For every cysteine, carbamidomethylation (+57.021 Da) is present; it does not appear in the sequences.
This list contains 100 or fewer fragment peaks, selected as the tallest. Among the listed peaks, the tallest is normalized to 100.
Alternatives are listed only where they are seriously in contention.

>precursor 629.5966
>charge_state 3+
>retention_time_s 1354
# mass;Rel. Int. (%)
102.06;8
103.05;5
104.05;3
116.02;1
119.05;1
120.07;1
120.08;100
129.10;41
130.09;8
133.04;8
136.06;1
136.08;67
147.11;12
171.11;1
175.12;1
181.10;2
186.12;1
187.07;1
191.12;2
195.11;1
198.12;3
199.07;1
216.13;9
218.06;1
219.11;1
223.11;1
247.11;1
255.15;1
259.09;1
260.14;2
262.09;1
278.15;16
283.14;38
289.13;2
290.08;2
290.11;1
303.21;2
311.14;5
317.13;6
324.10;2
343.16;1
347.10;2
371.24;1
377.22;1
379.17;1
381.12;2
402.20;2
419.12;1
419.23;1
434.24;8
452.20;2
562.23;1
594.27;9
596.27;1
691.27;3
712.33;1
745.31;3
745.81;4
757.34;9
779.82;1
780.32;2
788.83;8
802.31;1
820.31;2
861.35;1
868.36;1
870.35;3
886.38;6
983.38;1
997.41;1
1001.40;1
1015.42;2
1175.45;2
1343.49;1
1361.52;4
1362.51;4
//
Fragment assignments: 102.06 = imm(E), 104.05 = imm(M), 120.08 = imm(F), 129.10 = y1-H2O, 130.09 = y1-NH3, 133.04 = imm(C(cam)), 136.08 = imm(Y), 147.11 = y1, 186.12 = int KG, 187.07 = int GE, 198.12 = int SK-H2O, 216.13 = int SK, 218.06 = int CG, 259.09 = int EE, 260.14 = y2-H2O, 262.09 = int EC-CO, 278.15 = y2, 283.14 = a2, 290.08 = int EC, 311.14 = b2, 317.13 = int CGV, 324.10 = int YC, 347.10 = int GEC, 377.22 = y3, 379.17 = y6++, 381.12 = int YCG, 402.20 = int SKGE, 419.12 = int ECE, 434.24 = y4, 594.27 = y5, 712.33 = b6, 745.31 = y12++, 745.81 = y12++ isotope, 757.34 = y6, 779.82 = y13-H2O++, 780.32 = y13-NH3++, 788.83 = y13++, 861.35 = y14-H2O++, 868.36 = y7-H2O, 870.35 = y14++, 886.38 = y7, 983.38 = b8-H2O, 997.41 = y8-H2O, 1001.40 = b8, 1015.42 = y8, 1175.45 = y9, 1343.49 = y11-H2O, 1361.52 = y11
Best candidate: FYSKGECEEYCGVMK
Match confidence: almost certain, 99%
Molecular formula: C81H119N19O27S3; Calculated mass: 1885.7685 Da; Mass error: -0.3 ppm; Intensity explained: 90%; Bond coverage: 13 of 14; Source protein: Protein AMBP (AMBP, B5XD04); Species: Salmo salar; Observed mass: 1885.768 Da

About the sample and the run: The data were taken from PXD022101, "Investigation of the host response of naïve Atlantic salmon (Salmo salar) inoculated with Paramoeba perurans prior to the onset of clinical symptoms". Taxonomy: Salmo salar. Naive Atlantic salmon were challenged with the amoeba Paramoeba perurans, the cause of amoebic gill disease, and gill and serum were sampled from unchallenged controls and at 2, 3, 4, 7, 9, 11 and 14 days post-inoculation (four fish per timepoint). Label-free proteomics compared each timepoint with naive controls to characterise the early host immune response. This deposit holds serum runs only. Sample details: material: blood serum. The digesting enzyme was trypsin. MS2 spectra: HCD, acquired on Q Exactive.